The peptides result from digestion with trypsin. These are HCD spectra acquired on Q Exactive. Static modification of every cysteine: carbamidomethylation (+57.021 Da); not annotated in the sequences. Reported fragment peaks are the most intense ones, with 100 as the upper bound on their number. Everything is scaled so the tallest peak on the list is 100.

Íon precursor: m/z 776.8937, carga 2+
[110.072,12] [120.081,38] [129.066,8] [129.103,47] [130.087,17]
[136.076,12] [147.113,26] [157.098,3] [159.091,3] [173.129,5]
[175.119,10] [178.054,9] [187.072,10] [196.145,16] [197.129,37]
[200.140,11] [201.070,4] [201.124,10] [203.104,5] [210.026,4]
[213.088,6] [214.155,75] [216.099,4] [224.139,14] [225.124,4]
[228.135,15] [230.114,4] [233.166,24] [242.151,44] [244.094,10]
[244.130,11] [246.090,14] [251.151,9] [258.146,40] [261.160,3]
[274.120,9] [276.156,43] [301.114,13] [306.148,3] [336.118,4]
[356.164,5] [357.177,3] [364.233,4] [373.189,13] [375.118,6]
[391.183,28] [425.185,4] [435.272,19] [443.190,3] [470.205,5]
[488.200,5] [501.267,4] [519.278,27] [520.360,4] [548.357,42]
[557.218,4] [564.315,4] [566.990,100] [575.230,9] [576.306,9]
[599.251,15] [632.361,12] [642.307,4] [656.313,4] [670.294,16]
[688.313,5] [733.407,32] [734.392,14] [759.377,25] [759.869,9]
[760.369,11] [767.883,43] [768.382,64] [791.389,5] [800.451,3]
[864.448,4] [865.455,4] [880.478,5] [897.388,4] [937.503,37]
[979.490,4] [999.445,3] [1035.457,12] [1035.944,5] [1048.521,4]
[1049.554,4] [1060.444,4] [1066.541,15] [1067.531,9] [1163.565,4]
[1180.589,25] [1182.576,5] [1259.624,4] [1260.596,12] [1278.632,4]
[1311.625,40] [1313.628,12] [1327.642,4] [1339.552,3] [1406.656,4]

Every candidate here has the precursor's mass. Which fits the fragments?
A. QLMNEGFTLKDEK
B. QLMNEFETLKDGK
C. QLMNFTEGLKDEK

QLMNEGFTLKDEK, listed as A. Matched ions (b and y): 15 for A, 9 for B and 12 for C.

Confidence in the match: 0.99
Annotated peaks: a2 = 214.155, prec-17(2+) = 768.382, y1-18 = 129.103, b2 = 242.151, y2 = 276.156, prec-18(2+) = 767.883, y11 = 1311.625, y2-18 = 258.146, immonium F = 120.081, y8 = 937.503, y6 = 733.407, y3 = 391.183, y4 = 519.278, y1 = 147.113, y10 = 1180.589, y1-17 = 130.087, y9 = 1066.541, b5-17 = 599.251, b2-18 = 224.139, int. MN = 246.090, int. NEG = 301.114, b3 = 373.189, b11-17 = 1260.596, y5 = 632.361, int. KD = 244.130, int. EG = 187.072, int. NE = 244.094, b3-17 = 356.164, y7 = 880.478, b4-17 = 470.205, y10-17 = 1163.565, y11(2+) = 656.313, b12 = 1406.656, b2-17 = 225.124, y9-18 = 1048.521, b11-18 = 1259.624, int. NE-28 = 216.099, y4-18 = 501.267